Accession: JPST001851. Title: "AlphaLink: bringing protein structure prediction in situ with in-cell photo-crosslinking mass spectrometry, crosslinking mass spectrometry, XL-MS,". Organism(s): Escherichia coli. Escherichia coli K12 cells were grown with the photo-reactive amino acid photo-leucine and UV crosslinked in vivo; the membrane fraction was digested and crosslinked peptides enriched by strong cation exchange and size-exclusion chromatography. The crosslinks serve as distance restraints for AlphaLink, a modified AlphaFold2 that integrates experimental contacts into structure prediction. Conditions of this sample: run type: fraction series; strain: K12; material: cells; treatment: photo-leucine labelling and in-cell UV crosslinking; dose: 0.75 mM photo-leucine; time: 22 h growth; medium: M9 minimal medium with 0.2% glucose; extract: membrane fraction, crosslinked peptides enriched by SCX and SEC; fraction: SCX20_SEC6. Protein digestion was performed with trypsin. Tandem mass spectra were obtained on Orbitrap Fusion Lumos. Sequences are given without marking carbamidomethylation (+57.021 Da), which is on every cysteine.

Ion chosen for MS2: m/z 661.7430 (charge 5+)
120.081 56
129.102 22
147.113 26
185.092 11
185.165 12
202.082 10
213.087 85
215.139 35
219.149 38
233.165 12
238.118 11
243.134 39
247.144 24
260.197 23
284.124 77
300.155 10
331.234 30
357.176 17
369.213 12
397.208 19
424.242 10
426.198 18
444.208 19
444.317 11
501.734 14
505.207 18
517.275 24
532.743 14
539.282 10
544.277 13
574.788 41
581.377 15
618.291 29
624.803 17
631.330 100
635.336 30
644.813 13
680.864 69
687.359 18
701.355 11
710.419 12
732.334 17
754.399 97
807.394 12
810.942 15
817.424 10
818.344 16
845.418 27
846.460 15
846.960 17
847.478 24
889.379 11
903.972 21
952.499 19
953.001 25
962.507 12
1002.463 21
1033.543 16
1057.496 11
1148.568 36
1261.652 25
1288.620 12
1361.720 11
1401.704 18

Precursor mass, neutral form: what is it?
First m/z − 1.00728, then × 5: 3303.679 Da.

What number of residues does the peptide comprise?
It contains 31 residues.

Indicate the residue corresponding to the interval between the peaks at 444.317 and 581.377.
The gap is 137.060, which matches histidine (H), residue mass 137.059.

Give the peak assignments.
120.081: immonium F, 129.102: y1-H2O+, 147.113: y1+, 185.092: int(PD-CO), 202.082: int(NS), 213.087: int(PD), 215.139: a2+, 219.149: int(FV-CO), 243.134: b2+, 247.144: int(FV), 260.197: y2+, 284.124: int(PDA), 300.155: int(DAL), 331.234: y3+, 357.176: b3+, 397.208: int(LPDA), 424.242: y7++, 426.198: b4-H2O+, 444.208: b4+, 444.317: y4+, 517.275: y9++, 539.282: b5-H2O+, 544.277: int(PDALF), 574.788: y10++, 581.377: y5+, 631.330: y11++, 635.336: y17+++, 644.813: b13++, 680.864: y12++, 701.355: b14++, 710.419: y6+, 754.399: y13++, 807.394: b16++, 810.942: y14++, 846.460: y15++, 846.960: y15++ M+1, 847.478: y7+, 903.972: y16++, 952.499: y17++, 953.001: y17++ M+1, 962.507: y8+, 1033.543: y9+, 1148.568: y10+, 1261.652: y11+, 1288.620: b13+, 1401.704: b14+

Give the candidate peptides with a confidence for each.
LENSLGGIKDM[+15.9949]GGLPDALFVIDADHEHIAIK
Match probability: 99%